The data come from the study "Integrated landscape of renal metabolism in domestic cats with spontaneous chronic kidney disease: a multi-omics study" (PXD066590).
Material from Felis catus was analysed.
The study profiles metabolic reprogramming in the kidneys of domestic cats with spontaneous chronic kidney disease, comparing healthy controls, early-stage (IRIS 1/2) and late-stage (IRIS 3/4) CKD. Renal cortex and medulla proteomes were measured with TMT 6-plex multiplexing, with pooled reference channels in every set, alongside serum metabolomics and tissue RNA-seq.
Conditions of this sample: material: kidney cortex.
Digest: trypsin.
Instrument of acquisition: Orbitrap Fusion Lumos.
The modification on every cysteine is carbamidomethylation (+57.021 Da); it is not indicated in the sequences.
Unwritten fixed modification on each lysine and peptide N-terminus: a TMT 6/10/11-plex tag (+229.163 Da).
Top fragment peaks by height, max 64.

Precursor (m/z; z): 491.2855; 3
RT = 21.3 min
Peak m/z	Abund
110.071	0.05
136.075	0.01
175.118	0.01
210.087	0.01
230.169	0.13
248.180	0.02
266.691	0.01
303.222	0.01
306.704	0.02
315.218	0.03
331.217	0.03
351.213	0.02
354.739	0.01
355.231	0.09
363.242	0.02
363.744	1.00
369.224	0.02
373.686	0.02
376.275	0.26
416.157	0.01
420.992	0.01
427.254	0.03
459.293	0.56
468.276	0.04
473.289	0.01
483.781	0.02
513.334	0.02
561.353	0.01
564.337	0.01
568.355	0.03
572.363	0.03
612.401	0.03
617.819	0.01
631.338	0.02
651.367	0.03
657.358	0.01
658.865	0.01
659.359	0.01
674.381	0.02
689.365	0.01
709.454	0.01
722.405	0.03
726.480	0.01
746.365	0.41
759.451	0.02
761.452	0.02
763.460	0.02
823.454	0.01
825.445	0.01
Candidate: THYDPPRK
How sure: firm, 99%
Formula: C61[13C]8H108N16[15N]2O17
Precursor error: -0.2 ppm
Explained intensity: 68%
Cleavages seen: 7 of 7
Neutral mass: 1470.835 Da
Explained peaks:
376.28	y1
266.69	y2^2
315.22	y3^2
726.48	y4
363.74	y4^2
331.22	b1
468.28	b2
631.34	b3
746.37	b4
373.69	b4^2
612.40	y3-NH3
306.70	y3-NH3^2
709.45	y4-NH3
355.23	y4-NH3^2
303.22	a1
351.21	internal PPR
416.16	internal HYD
110.07	H immonium
136.08	Y immonium
230.17	tag ion